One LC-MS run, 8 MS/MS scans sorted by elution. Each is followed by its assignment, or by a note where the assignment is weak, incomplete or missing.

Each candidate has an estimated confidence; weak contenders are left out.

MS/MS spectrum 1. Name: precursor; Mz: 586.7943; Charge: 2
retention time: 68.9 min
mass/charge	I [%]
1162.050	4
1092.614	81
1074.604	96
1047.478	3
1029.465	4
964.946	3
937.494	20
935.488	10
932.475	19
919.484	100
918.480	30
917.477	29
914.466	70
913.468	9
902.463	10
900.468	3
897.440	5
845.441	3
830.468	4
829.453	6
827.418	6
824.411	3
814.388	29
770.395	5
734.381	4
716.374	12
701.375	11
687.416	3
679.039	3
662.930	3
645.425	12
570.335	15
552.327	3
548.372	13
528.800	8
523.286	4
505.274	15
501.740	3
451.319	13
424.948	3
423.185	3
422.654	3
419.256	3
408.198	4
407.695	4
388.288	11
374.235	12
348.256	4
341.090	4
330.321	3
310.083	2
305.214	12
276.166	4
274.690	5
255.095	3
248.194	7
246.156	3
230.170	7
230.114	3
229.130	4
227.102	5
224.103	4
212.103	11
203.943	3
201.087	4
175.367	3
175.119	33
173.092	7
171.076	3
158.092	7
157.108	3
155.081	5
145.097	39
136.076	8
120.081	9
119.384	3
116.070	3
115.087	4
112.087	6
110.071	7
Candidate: no peptide assigned

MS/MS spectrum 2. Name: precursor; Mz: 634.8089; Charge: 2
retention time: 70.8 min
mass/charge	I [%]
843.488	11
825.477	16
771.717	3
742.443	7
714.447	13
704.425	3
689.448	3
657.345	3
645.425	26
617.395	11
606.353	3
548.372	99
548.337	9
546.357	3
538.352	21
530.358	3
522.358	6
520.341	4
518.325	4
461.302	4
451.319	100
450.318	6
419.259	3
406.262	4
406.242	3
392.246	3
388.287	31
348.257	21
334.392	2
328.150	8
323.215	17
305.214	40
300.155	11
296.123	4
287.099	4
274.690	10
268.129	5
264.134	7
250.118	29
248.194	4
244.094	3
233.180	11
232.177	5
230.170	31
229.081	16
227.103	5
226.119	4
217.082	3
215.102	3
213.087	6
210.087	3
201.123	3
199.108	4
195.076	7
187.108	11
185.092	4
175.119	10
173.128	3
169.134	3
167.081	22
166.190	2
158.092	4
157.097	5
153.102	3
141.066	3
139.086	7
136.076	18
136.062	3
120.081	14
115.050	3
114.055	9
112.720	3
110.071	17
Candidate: (+42.01)-ADVES(+79.97)PPK(+304.21)
Reliability: fairly high
Residues whose order the peaks leave open: E4-S5
Assigned peaks:
m/z 114.055: b1
m/z 229.081: b2
m/z 300.155: a3
m/z 305.214: intact tag
m/z 328.150: b3
m/z 451.319: y1
m/z 530.358: y2-18
m/z 548.372: y2
m/z 645.425: y3
m/z 714.447: y4-98
m/z 843.488: y5-98

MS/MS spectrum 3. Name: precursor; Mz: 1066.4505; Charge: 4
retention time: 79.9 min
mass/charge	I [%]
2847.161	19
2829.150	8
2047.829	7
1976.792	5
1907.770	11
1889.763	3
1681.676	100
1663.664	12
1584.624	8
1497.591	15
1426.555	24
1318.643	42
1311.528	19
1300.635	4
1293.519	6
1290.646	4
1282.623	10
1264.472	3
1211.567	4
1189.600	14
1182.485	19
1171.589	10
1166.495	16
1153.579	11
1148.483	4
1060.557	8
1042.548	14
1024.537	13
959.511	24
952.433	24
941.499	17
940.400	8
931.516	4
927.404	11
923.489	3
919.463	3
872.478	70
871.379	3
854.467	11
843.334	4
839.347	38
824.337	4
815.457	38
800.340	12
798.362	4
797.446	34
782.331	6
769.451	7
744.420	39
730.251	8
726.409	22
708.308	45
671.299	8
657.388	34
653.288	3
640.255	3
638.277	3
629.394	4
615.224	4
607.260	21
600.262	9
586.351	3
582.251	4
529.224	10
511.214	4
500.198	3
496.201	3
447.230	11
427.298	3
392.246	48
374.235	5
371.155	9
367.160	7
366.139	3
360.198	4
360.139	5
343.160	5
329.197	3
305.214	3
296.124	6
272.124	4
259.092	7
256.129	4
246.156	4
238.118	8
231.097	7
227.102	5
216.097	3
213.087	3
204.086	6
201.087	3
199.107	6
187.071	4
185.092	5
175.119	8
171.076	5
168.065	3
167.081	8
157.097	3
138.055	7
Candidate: (+304.21)-SPPASAGSTEEPTGSGEAAEAS(+79.97)PEPSADEDDLMTC(+57.02)SNAR
Reliability: fairly high
Residues whose order the peaks leave open: P12-S22, P23-E24
Assigned peaks:
m/z 157.097: internal-PS-28
m/z 167.081: internal-PS-18
m/z 175.119: y1
m/z 185.092: internal-PS
m/z 187.071: internal-GE
m/z 199.107: internal-PT
m/z 201.087: internal-EA
m/z 213.087: internal-TE-18
m/z 216.097: internal-SAG
m/z 227.102: internal-EP
m/z 231.097: internal-TE
m/z 238.118: internal-PAS-18
m/z 246.156: y2
m/z 256.129: internal-PAS
m/z 259.092: internal-EE
m/z 272.124: internal-EAA
m/z 305.214: intact tag
m/z 343.160: internal-PTGS
m/z 360.139: internal-TEE
m/z 360.198: y3
m/z 371.155: internal-PSAD
m/z 392.246: b1
m/z 447.230: y4
m/z 500.198: internal-PSADE
m/z 529.224: internal-PTGSGE
m/z 586.351: b3
m/z 607.260: y5
m/z 615.224: internal-PSADED
m/z 629.394: a4
m/z 657.388: b4
m/z 708.308: y6
m/z 726.409: b5-18
m/z 744.420: b5
m/z 797.446: b6-18
m/z 815.457: b6
m/z 839.347: y7
m/z 854.467: b7-18
m/z 872.478: b7
m/z 931.516: a8
m/z 941.499: b8-18
m/z 952.433: y8
m/z 959.511: b8
m/z 1042.548: b9-18
m/z 1060.557: b9
m/z 1171.589: b10-18
m/z 1182.485: y10
m/z 1189.600: b10
m/z 1264.472: y23-18^2
m/z 1290.646: a11
m/z 1293.519: y11-18
m/z 1300.635: b11-18
m/z 1311.528: y11
m/z 1318.643: b11
m/z 1426.555: y12
m/z 1497.591: y13
m/z 1584.624: y14
m/z 1663.664: y15-18
m/z 1681.676: y15
m/z 1889.763: y17-18
m/z 1907.770: y17
m/z 1976.792: y18-98
m/z 2047.829: y19-98
m/z 2847.161: y28-98

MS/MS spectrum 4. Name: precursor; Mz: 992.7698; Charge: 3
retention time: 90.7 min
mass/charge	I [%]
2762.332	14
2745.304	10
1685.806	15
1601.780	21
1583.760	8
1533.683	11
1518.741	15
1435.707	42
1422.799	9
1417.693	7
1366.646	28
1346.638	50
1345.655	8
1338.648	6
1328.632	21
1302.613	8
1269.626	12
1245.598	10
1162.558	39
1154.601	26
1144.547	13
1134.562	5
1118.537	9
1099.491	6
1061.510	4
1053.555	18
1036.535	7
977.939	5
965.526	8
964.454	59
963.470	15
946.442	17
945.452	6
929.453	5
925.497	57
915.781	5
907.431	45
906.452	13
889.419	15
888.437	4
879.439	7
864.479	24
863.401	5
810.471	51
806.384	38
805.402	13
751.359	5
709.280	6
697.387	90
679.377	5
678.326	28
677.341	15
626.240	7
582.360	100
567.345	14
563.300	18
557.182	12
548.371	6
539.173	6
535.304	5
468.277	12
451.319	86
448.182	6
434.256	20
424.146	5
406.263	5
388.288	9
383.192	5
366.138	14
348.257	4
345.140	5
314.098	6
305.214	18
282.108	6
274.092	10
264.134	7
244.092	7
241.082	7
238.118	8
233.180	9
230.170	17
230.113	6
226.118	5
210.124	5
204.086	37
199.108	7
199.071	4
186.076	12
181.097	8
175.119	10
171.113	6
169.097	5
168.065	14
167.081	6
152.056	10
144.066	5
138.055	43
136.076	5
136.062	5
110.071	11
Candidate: (+304.21)-EENQTGPTTT(+79.97)PS(+79.97)DTQDLDMK(+304.21)
Reliability: medium
Next best: (+304.21)-EENQTGPTT(+79.97)TPS(+79.97)DTQDLDMK(+304.21) [very low]; (+304.21)-EENQTGPT(+79.97)TTPS(+79.97)DTQDLDMK(+304.21) [very low]
The doubt is over which residue is modified.
Assigned peaks for the first candidate:
m/z 171.113: internal-PT-28
m/z 181.097: internal-PT-18
m/z 199.108: internal-PT
m/z 230.113: internal-QT
m/z 244.092: internal-EN
m/z 305.214: intact tag
m/z 345.140: internal-DTQ
m/z 406.263: a1
m/z 434.256: b1
m/z 451.319: y1
m/z 535.304: a2
m/z 563.300: b2
m/z 582.360: y2
m/z 677.341: b3
m/z 679.377: y3-18
m/z 697.387: y3
m/z 805.402: b4
m/z 810.471: y4
m/z 888.437: b5-18
m/z 889.419: b5-17
m/z 906.452: b5
m/z 925.497: y5
m/z 945.452: b6-18
m/z 946.442: b6-17
m/z 963.470: b6
m/z 1036.535: y6-17
m/z 1053.555: y6
m/z 1144.547: b8-17
m/z 1154.601: y7
m/z 1245.598: b9-17
m/z 1269.626: y8
m/z 1338.648: y9-98
m/z 1345.655: b10-98
m/z 1435.707: y10-98
m/z 1533.683: y10

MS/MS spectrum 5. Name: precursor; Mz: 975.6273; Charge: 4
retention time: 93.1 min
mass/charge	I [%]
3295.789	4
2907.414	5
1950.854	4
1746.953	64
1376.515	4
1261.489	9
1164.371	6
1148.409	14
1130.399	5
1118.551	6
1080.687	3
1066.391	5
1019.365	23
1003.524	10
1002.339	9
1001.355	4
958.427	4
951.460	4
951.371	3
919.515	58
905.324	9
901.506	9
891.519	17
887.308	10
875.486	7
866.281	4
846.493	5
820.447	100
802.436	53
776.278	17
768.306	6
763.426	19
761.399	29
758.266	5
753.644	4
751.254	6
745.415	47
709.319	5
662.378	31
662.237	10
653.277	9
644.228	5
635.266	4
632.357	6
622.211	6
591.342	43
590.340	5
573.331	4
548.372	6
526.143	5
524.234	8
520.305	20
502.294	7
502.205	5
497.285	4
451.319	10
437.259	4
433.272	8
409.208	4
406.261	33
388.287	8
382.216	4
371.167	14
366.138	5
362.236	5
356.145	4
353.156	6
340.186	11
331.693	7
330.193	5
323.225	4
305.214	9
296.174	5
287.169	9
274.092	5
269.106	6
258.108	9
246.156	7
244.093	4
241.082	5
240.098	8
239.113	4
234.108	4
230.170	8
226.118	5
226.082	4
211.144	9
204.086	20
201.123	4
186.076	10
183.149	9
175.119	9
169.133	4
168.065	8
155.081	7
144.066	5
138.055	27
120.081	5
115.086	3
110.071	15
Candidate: (+304.21)-GASAATGVPLES(+79.97)DEDS(+79.97)NDNDNDLENENC(+57.02)MHTN
Reliability: high
Residues whose order the peaks leave open: P9-N21, T31-N32
Assigned peaks:
m/z 110.071: Imm-H
m/z 183.149: internal-PL-28
m/z 211.144: internal-PL
m/z 226.082: internal-EN-18
m/z 234.108: y2
m/z 239.113: internal-HT
m/z 244.093: internal-EN
m/z 269.106: internal-MH
m/z 305.214: intact tag
m/z 340.186: internal-PLE
m/z 353.156: y3-18
m/z 362.236: b1
m/z 371.167: y3
m/z 433.272: b2
m/z 502.205: y4
m/z 502.294: b3-18
m/z 520.305: b3
m/z 573.331: b4-18
m/z 591.342: b4
m/z 622.211: internal-PLES(+79.97)D
m/z 644.228: y5-18
m/z 662.237: y5
m/z 662.378: b5
m/z 745.415: b6-18
m/z 751.254: internal-PLES(+79.97)DE
m/z 758.266: y6-18
m/z 763.426: b6
m/z 776.278: y6
m/z 802.436: b7-18
m/z 820.447: b7
m/z 887.308: y7-18
m/z 891.519: a8
m/z 901.506: b8-18
m/z 905.324: y7
m/z 919.515: b8
m/z 1001.355: y8-18
m/z 1002.339: y8-17
m/z 1019.365: y8
m/z 1130.399: y9-18
m/z 1148.409: y9
m/z 1261.489: y10
m/z 1376.515: y11

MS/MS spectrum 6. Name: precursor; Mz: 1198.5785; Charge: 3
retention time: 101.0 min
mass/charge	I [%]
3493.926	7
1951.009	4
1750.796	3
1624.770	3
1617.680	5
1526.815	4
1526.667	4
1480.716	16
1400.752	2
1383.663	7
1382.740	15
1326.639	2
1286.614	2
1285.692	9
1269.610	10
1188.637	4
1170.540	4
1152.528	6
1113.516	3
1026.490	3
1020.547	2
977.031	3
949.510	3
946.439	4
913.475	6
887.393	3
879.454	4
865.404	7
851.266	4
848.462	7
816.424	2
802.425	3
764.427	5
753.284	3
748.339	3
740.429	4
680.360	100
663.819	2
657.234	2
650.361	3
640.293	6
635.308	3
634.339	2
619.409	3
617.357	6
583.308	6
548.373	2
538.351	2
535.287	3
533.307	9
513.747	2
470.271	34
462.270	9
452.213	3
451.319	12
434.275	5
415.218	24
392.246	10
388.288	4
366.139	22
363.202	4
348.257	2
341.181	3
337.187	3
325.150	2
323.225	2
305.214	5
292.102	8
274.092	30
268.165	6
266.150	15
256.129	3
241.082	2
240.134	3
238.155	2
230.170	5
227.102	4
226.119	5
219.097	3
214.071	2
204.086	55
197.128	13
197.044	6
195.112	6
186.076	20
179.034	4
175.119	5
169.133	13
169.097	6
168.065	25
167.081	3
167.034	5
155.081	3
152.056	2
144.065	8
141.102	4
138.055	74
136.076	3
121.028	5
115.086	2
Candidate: (+304.21)-SPGAFDM(+15.99)SGVGGSLAESVGSPPPAATPTPT(+79.97)PPTR
Reliability: high
Residues whose order the peaks leave open: P2-A4, S13-V18, G19-S20, P23-T26, P27-T28, P29-T30, P31-T33
Assigned peaks:
m/z 175.119: y1
m/z 226.119: internal-PGA
m/z 240.134: internal-PAA
m/z 266.150: internal-PPA
m/z 305.214: intact tag
m/z 337.187: internal-PPAA
m/z 341.181: internal-VGSP
m/z 363.202: internal-PPPA
m/z 392.246: b1
m/z 470.271: y4
m/z 535.287: internal-PPPAAT
m/z 617.357: b4
m/z 650.361: y6-98
m/z 748.339: y6
m/z 764.427: b5
m/z 848.462: y8-98
m/z 879.454: b6
m/z 946.439: y8
m/z 949.510: y9-98
m/z 1020.547: y10-98
m/z 1026.490: b7
m/z 1113.516: b8
m/z 1152.528: b9-18
m/z 1170.540: b9
m/z 1188.637: y12-98
m/z 1269.610: b10
m/z 1285.692: y13-98
m/z 1286.614: y12
m/z 1326.639: b11
m/z 1382.740: y14-98
m/z 1383.663: b12
m/z 1480.716: y14
m/z 1624.770: y16

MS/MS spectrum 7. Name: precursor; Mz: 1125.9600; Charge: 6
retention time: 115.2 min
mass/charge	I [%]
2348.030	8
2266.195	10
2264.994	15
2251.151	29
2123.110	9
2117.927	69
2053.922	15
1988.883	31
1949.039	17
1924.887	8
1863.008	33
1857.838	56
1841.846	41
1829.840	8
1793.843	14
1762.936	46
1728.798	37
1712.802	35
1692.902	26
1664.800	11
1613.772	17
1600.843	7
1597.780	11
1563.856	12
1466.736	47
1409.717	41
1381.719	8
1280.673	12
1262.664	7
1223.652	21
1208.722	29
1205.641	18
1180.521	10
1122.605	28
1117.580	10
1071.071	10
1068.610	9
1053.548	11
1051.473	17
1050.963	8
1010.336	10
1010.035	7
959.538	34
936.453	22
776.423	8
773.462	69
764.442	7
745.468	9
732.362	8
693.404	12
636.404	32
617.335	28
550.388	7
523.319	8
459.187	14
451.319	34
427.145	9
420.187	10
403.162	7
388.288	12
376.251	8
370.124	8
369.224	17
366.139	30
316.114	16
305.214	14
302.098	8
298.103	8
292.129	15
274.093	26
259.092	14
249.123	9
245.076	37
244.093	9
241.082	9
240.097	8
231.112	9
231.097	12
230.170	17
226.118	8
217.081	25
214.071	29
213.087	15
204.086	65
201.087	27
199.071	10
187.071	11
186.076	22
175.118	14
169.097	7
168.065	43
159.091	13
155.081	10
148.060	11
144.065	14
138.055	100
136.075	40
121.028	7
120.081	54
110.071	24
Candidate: none found

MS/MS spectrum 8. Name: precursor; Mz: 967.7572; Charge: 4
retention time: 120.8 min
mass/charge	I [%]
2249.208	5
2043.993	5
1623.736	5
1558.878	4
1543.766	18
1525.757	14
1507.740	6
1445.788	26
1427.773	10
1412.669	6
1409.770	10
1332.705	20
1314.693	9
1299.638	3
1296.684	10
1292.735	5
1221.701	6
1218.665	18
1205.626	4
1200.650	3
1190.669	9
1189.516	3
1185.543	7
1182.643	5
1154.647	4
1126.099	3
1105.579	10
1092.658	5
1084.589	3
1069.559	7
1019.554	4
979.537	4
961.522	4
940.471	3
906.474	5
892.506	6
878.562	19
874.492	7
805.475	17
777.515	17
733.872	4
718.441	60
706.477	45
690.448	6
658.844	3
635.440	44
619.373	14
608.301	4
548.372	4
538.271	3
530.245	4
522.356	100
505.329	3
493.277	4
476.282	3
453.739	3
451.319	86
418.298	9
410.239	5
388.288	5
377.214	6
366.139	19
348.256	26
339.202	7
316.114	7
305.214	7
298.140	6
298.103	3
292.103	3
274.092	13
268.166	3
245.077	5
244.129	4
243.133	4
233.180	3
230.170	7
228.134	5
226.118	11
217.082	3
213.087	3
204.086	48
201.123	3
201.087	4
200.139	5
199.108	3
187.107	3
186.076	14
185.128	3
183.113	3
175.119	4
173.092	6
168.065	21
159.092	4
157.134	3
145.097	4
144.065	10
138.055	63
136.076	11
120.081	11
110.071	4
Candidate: (+304.21)-LSNVSSSGS(+79.97)INLLES(+79.97)PQLATLAEDVTAALAK(+304.21)
Reliability: medium
Next best: (+304.21)-LSNVSSS(+79.97)GSINLLES(+79.97)PQLATLAEDVTAALAK(+304.21) [very low]
The doubt is over which residue is modified.
Assigned peaks for the first candidate:
m/z 145.097: internal-AT-28
m/z 157.134: internal-LA-28
m/z 173.092: internal-AT
m/z 183.113: internal-VT-18
m/z 185.128: internal-LA
m/z 187.107: internal-VS
m/z 200.139: internal-IN-28
m/z 201.087: internal-AE
m/z 201.123: internal-VT
m/z 217.082: internal-ED-28
m/z 226.118: internal-PQ
m/z 228.134: internal-IN
m/z 243.133: internal-LE
m/z 244.129: internal-TAA
m/z 245.077: internal-ED
m/z 298.103: internal-AED-18
m/z 305.214: intact tag
m/z 316.114: internal-AED
m/z 339.202: internal-PQL
m/z 410.239: internal-PQLA
m/z 418.298: b1
m/z 451.319: y1
m/z 505.329: b2
m/z 522.356: y2
m/z 619.373: b3
m/z 635.440: y3
m/z 690.448: a4
m/z 706.477: y4
m/z 718.441: b4
m/z 777.515: y5
m/z 805.475: b5
m/z 874.492: b6-18
m/z 878.562: y6
m/z 892.506: b6
m/z 961.522: b7-18
m/z 979.537: b7
m/z 1092.658: y8
m/z 1105.579: b9-98
m/z 1185.543: b9-18
m/z 1218.665: b10-98
m/z 1221.701: y9
m/z 1292.735: y10
m/z 1332.705: b11-98
m/z 1412.669: b11-18
m/z 1445.788: b12-98
m/z 1525.757: b12-18
m/z 1543.766: b12
m/z 1558.878: b13-98

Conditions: The material is from Rattus norvegicus. Conditions of this sample: material: hippocampus; time: aged (70 weeks old at start); extract: phosphopeptide enrichment; tmt mix: ethanol gavage and water gavage rats; fraction: 11. The protease here was trypsin. Instrument used: Q Exactive HF.